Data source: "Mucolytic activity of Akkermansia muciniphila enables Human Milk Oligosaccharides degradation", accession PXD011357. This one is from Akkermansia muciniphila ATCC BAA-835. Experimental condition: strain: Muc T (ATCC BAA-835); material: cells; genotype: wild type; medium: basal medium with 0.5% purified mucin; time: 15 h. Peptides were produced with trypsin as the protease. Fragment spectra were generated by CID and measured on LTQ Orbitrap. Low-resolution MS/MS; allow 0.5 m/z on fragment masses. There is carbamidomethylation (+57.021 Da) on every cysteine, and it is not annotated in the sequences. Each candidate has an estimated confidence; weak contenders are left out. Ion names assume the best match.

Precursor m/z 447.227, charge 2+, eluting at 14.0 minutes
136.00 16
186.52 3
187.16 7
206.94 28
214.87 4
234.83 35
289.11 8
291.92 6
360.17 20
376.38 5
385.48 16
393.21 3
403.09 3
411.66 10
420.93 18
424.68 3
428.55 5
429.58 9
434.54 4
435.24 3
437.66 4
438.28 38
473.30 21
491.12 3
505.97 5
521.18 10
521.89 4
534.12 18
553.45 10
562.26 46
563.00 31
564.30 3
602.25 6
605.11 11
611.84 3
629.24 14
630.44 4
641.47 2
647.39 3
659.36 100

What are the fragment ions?
289.11 y2 +NR, 360.17 y3 +A, 473.30 y4 +L, 602.25 y5 +E, 659.36 y6 +G, 411.66 y7^2+ +Y, 234.83 b2 +AY, 291.92 b3 +G, 420.93 b4 +E, 534.12 b5 +L, 605.11 b6 +A, 403.09 b4-H2O, 206.94 a2, 438.28 prec-H2O^2+, 136.00 immonium Y

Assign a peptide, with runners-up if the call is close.
AYGELANR
Reliability: firm, 99%

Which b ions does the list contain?
b2, b3, b4, b5 and b6.

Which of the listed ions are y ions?
y2, y3, y4, y5, y6 and y7.